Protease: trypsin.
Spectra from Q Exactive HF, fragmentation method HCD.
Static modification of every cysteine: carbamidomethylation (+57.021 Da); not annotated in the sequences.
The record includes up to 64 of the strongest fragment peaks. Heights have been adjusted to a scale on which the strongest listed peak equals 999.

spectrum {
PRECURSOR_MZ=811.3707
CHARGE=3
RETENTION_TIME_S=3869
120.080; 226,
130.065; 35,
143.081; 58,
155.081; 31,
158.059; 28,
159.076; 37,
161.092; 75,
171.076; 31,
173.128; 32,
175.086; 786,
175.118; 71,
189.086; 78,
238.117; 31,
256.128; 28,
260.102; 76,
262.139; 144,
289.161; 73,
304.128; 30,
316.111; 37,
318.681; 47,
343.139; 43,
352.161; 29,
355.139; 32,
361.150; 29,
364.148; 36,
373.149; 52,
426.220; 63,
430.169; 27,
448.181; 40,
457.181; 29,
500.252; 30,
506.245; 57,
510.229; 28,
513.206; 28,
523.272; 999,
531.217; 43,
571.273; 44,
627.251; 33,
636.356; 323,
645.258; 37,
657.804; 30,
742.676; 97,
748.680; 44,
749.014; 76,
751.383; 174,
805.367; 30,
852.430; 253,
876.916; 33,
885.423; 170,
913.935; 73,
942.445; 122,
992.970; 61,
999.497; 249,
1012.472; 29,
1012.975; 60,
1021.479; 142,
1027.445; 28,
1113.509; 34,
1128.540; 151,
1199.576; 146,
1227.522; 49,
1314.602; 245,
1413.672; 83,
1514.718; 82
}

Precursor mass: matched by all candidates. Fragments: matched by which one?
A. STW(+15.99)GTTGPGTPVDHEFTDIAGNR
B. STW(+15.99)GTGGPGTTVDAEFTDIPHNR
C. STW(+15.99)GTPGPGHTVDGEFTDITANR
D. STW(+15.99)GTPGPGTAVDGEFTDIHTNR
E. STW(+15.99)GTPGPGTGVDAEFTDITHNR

Answer B: STW(+15.99)GTGGPGTTVDAEFTDIPHNR.

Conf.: 0.90
Peaks accounted for: {"imm F": 120.080, "internal GP": 155.081, "internal GT": 159.076, "a2": 161.092, "b2-H2O": 171.076, "y1": 175.118, "b2": 189.086, "internal PGT-H2O": 238.117, "internal PGT": 256.128, "internal W(+15.99)G": 260.102, "y4^2+": 262.139, "y2": 289.161, "internal TW(+15.99)": 304.128, "internal DAE": 316.111, "y5^2+": 318.681, "internal TW(+15.99)G-H2O": 343.139, "internal TW(+15.99)G": 361.150, "internal FTD": 364.148, "b3-H2O": 373.149, "y3": 426.220, "b4-H2O": 430.169, "b4": 448.181, "y8^2+": 500.252, "y4-NH3": 506.245, "y4": 523.272, "b5-H2O": 531.217, "internal PGTTVD": 571.273, "y5": 636.356, "b7-H2O": 645.258, "y11^2+": 657.804, "y21^3+": 748.680, "y21^3+ iso1": 749.014, "y6": 751.383, "parent-H2O^3+": 805.367, "y7": 852.430, "y16-NH3^2+": 876.916, "y16^2+": 885.423, "y17^2+": 913.935, "y18^2+": 942.445, "y19^2+": 992.970, "y8": 999.497, "y20-H2O^2+": 1012.472, "y20-H2O^2+ iso1": 1012.975, "y20^2+": 1021.479, "y21-H2O^2+": 1113.509, "y9": 1128.540, "y10": 1199.576, "y11": 1314.602, "y12": 1413.672, "y13": 1514.718}